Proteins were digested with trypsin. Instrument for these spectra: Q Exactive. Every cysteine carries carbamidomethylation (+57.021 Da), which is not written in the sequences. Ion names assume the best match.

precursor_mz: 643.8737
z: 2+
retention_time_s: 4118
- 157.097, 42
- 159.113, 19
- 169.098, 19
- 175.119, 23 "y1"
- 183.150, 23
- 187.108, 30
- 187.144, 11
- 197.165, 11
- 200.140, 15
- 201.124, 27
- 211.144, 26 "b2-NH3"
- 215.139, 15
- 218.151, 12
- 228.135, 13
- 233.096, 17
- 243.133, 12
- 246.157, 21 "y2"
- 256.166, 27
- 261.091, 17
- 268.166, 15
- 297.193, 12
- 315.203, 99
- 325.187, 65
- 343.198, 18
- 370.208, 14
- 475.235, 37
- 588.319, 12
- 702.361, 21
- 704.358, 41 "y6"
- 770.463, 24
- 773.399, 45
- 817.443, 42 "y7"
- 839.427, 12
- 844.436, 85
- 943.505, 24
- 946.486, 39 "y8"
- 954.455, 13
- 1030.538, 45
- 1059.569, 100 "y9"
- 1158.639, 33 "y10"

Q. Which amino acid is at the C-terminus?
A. The residue is arginine (R).

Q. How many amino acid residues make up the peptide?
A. It contains 11 residues.

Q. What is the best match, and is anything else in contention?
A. KVLELSLEEAR
Confidence in the match: high, 99%

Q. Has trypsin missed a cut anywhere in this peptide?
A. 1, on the C-terminal side of K1.

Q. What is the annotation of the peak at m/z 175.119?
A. At m/z 175.119: y1, corresponding to the last residue (R), charge 1+.